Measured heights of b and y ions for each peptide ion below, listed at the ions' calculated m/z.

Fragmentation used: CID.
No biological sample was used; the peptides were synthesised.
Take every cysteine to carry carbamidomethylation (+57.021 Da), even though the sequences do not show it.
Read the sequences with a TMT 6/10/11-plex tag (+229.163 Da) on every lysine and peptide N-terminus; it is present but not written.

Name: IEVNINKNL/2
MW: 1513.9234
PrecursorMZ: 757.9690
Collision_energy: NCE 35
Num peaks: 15
343.2543 29 b1
472.2969 74 b2
571.3653 28 b3
586.8455 2 y8 2+
603.4027 17 y3
635.4002 56 b7 2+
685.4082 42 b4
692.4216 100 b8 2+
717.4457 50 y4
798.4922 30 b5
830.5297 24 y5
912.5352 20 b6
944.5726 63 y6
1043.6411 61 y7
1172.6836 74 y8

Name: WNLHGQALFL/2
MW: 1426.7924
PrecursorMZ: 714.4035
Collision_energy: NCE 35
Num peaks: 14
279.1703 2 y2
419.2321 1 b5 2+
483.2614 22 b6 2+
518.7799 83 b7 2+
530.2924 1 b2
575.3220 100 b8 2+
643.3765 5 b3
648.3715 54 y6
780.4354 12 b4
785.4304 3 y7
837.4569 3 b5
965.5154 4 b6
1036.5526 3 b7
1149.6366 2 b8

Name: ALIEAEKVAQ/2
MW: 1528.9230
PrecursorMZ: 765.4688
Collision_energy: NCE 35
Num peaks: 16
301.2073 11 b1
414.2914 19 b2
527.3754 15 b3
558.8267 1 y8 2+
607.3815 52 b7 2+
656.4180 67 b4
674.4398 13 y4
692.4342 100 b9 2+
727.4551 7 b5
803.4824 7 y5
856.4977 12 b6
874.5195 18 y6
1003.5621 19 y7
1116.6462 14 y8
1213.7556 1 b7
1229.7302 9 y9

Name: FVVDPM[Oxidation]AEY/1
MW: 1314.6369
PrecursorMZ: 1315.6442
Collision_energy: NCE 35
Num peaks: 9
377.2386 2 b1
476.3070 8 b2
575.3754 11 b3
626.2490 2 y5
690.4024 100 b4
787.4551 1 b5
934.4905 3 b6
1005.5276 5 b7
1134.5703 18 b8

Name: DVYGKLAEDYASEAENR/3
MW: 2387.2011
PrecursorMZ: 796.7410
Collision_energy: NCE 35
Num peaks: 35
289.1619 8 y2
345.1971 7 b1
418.2045 1 y3
444.2656 5 b2
489.2416 11 y4
511.3078 10 b5 2+
567.8498 13 b6 2+
603.3683 14 b7 2+
607.3289 4 b3
618.2842 3 y5
627.7653 1 y11 2+
664.3503 2 b4
667.8896 22 b8 2+
684.3073 2 y12 2+
705.3162 6 y6
725.4031 100 b9 2+
776.3533 17 y7
806.9348 9 b10 2+
842.4534 16 b11 2+
862.9363 3 y13 2+
885.9694 6 b12 2+
891.4470 6 y14 2+
939.4166 33 y8
950.4907 22 b13 2+
972.9786 10 y15 2+
986.0092 14 b14 2+
1022.5129 8 y16 2+
1050.5305 36 b15 2+
1054.4436 8 y9
1107.5520 15 b16 2+
1183.4862 5 y10
1205.7294 1 b7
1254.5233 4 y11
1334.7720 1 b8
1367.6074 3 y12

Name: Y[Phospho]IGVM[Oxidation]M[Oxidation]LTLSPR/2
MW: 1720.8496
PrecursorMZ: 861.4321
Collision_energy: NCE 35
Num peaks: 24
272.1717 50 y2
343.7134 17 y6 2+
359.2037 100 y3
472.2878 44 y4
473.1999 95 b1
490.7488 11 y8 2+
568.7938 4 y10 2+
573.3355 72 y5
586.2839 65 b2
643.3054 34 b3
686.4196 38 y6
742.3738 79 b4
833.4550 41 y7
889.4092 35 b5
980.4904 24 y8
1036.4446 12 b6
1079.5587 8 y9
1136.5802 62 y10
1149.5287 36 b7
1249.6643 46 y11
1250.5763 24 b8
1363.6604 22 b9
1450.6925 11 b10
1547.7452 16 b11

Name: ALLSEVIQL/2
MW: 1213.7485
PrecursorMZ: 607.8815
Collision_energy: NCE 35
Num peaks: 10
260.1605 26 y2
373.2445 11 y3
472.3130 4 y4
527.3754 7 b3
614.4075 2 b4
688.3876 2 y6
743.4501 20 b5
842.5185 100 b6
955.6025 87 b7
1083.6611 2 b8